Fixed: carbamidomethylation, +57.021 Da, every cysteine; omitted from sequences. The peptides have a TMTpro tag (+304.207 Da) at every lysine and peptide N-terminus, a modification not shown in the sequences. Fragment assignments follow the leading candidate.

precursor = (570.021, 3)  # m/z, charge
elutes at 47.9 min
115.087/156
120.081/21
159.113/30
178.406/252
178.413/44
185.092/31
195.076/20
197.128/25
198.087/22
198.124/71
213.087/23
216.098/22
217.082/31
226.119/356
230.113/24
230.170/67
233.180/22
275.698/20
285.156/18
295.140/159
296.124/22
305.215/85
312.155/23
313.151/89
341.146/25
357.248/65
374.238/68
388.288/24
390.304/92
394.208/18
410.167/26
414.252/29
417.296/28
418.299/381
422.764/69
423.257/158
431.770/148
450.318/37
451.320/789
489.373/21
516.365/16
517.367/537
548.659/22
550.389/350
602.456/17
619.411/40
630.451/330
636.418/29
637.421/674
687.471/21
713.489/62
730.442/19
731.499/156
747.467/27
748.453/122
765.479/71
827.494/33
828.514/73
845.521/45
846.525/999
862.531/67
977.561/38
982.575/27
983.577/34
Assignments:
mz,ion
451.32,y1
550.39,y2
275.70,y2++
637.42,y3
765.48,y4
862.53,y5
431.77,y5++
977.56,y6
418.30,b1
517.37,b2
630.45,b3
731.50,b4
846.53,b5
619.41,y3-H2O
747.47,y4-H2O
748.45,y4-NH3
374.24,y4-H2O++
422.76,y5-H2O++
423.26,y5-NH3++
713.49,b4-H2O
828.51,b5-H2O
390.30,a1
489.37,a2
602.46,a3
185.09,internal DP-CO
198.09,internal QS-H2O
198.12,internal PQ-CO
213.09,internal DP
216.10,internal QS
217.08,internal TD
226.12,internal PQ
295.14,internal PQS-H2O
313.15,internal PQS
341.15,internal DPQ
305.22,cleaved tag
Likeliest peptide: IVLTDPQSVK
Confidence in the match: 99%
Calculated monoisotopic mass: 1707.0428 Da; Share of listed intensity explained: 84%; Backbone bonds with an ion: 9 of 9; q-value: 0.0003; Protein: Mitogen-activated protein kinase 6 (MAPK6, Q16659); Residues: 51-60; Species: Homo sapiens; Residues the ladder does not order: none

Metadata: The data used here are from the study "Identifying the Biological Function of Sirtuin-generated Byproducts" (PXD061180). Source organism: Homo sapiens. The digestion used trypsin. Tandem mass spectra were obtained on Orbitrap Fusion Lumos by means of HCD fragmentation.